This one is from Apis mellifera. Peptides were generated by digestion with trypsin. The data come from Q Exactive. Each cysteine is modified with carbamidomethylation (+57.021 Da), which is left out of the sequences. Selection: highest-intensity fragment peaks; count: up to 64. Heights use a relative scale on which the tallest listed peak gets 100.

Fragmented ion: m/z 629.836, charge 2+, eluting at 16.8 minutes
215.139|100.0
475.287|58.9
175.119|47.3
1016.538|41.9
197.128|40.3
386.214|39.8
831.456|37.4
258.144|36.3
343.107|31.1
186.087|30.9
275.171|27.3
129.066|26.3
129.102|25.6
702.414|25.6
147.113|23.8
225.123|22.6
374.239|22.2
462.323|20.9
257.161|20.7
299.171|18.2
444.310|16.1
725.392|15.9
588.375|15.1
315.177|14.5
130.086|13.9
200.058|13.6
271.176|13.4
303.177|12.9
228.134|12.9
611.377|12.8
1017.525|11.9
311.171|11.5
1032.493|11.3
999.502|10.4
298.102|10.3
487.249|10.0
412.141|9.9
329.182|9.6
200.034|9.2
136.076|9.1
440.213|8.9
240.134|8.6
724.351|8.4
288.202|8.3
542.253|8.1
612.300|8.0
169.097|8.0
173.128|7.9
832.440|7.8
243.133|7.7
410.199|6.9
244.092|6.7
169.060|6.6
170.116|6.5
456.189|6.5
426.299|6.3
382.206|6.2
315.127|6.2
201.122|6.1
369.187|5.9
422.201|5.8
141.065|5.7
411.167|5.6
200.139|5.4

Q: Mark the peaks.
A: [(147.113, "y1 +K"), (275.171, "y2 +Q"), (374.239, "y3 +V"), (475.287, "y4 +T"), (588.375, "y5 +I"), (702.414, "y6 +N"), (831.456, "y7 +E"), (1016.538, "y9 +GQ"), (243.133, "b2 +EI"), (129.102, "y1-H2O"), (130.086, "y1-NH3"), (257.161, "y2-H2O"), (258.144, "y2-NH3"), (999.502, "y9-NH3"), (225.123, "b2-H2O"), (410.199, "b4-H2O"), (215.139, "a2"), (173.128, "internal-TV-CO"), (186.087, "internal-GQ"), (200.139, "internal-NI-CO"), (201.122, "internal-TV"), (228.134, "internal-NI"), (244.092, "internal-EN"), (299.171, "internal-IGQ"), (311.171, "internal-NIT-H2O"), (315.127, "internal-GQE"), (329.182, "internal-NIT")]

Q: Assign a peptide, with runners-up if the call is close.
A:
1) EIGQENITVQK, probability 0.99

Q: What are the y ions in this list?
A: y1, y2, y3, y4, y5, y6, y7 and y9.